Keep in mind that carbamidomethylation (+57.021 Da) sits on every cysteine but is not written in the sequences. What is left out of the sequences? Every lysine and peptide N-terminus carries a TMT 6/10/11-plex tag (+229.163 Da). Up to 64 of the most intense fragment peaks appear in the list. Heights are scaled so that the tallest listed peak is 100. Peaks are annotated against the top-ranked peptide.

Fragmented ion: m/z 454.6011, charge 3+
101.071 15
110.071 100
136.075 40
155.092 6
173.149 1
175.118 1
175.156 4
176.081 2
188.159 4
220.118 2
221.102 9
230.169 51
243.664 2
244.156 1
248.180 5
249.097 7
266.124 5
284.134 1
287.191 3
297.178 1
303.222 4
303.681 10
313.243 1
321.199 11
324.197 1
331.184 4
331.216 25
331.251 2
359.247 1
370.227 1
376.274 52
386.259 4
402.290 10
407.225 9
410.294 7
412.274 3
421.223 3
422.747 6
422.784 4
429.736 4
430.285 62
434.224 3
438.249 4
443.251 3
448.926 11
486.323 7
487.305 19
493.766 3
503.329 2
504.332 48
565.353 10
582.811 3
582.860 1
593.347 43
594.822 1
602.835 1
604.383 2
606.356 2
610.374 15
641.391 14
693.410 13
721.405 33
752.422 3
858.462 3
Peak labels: 376.274 = y1, 504.332 = y2, 641.391 = y3, 321.199 = y3(2+), 331.216 = b1, 430.285 = b2, 593.347 = b3, 721.405 = b4, 858.462 = b5, 429.736 = b5(2+), 493.766 = b6(2+), 359.247 = y1-NH3, 486.323 = y2-H2O, 487.305 = y2-NH3, 244.156 = y2-NH3(2+), 752.422 = y4-NH3, 412.274 = b2-H2O, 421.223 = b5-NH3(2+), 303.222 = a1, 402.290 = a2, 565.353 = a3, 693.410 = a4, 448.926 = precursor-NH3(3+), 266.124 = internal QH, 101.071 = immonium Q, 110.071 = immonium H, 136.075 = immonium Y, 230.169 = cleaved tag
Top candidate: TVYQHQK
Confidence: 99%
Runners-up: n/a
Modifications: only the fixed ones; Calculated mass: 1360.7869 Da; Mass error: -4.0 ppm; Share of listed intensity explained: 81%; Precursor neutral mass: 1360.781 Da; Order not fixed by the main ion series: none

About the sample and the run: Species: Mus musculus. Recorded for this sample: material: CD4+ T cell blasts; extract: streptavidin affinity purification; mixed: p110δ-AviTag vs control pull-down, unstimulated vs TCR-stimulated. Digested with trypsin. The measurements used Q Exactive Plus as the mass spectrometer and HCD for fragmentation.